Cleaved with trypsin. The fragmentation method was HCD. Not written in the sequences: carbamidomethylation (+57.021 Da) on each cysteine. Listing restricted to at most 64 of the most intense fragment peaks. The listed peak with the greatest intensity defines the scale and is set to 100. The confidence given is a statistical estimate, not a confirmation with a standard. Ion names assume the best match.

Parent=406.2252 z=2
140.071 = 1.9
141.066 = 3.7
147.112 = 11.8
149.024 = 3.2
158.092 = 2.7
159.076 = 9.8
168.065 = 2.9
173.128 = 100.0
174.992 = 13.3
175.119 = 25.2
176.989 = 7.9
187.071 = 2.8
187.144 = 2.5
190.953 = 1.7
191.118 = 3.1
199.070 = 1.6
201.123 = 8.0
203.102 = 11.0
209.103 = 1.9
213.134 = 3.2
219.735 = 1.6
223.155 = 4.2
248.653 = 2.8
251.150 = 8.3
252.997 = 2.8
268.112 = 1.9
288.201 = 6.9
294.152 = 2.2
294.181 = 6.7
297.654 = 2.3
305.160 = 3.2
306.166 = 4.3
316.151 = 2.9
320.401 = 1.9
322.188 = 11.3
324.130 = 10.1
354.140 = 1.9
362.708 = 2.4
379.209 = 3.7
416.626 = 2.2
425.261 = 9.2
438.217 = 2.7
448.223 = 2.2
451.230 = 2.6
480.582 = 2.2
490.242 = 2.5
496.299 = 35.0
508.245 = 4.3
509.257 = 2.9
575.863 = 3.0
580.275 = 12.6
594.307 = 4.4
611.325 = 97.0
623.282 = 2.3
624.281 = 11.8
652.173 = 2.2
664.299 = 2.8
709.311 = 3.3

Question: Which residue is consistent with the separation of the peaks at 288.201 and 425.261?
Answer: The two peaks differ by 137.060; this matches histidine (H), residue mass 137.059.

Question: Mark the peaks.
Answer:
175.12  y1
288.20  y2
425.26  y3
496.30  y4
248.65  y4 2+
611.33  y5
306.17  y5 2+
362.71  y6 2+
201.12  b2
316.15  b3
158.09  y1-NH3
297.65  y5-NH3 2+
173.13  a2
159.08  internal DA-CO
187.07  internal DA
209.10  internal AH
223.16  internal HI-CO
251.15  internal HI
322.19  internal AHI
324.13  internal DAH

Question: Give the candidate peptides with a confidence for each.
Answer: SIDAHIR
Certainty: 99%

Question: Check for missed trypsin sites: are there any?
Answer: None were missed.